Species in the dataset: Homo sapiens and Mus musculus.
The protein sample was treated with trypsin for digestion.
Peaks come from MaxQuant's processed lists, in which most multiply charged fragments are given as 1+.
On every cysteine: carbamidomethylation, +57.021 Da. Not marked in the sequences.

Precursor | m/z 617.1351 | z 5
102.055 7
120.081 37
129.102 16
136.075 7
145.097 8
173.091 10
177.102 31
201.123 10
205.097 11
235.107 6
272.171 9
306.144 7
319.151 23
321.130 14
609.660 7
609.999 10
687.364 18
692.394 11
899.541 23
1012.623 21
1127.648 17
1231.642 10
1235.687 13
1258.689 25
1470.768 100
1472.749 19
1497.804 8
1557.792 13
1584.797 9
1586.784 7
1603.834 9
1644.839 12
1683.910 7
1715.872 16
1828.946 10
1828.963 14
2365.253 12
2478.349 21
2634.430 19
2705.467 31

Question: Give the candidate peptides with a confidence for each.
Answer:
1. GFTAAGVLSAHKIIASSPDMDLPTVSALRR, probability 99%

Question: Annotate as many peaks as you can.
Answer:
120.081 → F immonium
145.097 → int TA-CO
173.091 → int TA
177.102 → a2
201.123 → int LS
205.097 → b2
306.144 → b3
687.364 → y12++
899.541 → y8
1012.623 → y9
1127.648 → y10
1231.642 → b25-H2O++
1235.687 → b13-H2O
1258.689 → y11
1470.768 → y13
1557.792 → y14
1644.839 → y15
1715.872 → y16
1828.963 → y17
2365.253 → y22
2478.349 → y23
2634.430 → y25
2705.467 → y26

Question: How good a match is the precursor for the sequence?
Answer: m/z calculated: 617.1361. Resulting error: -1.6 ppm.

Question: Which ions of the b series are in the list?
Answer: b2 and b3.

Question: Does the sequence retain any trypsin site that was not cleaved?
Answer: 2; cleavage was missed after K12 and R29.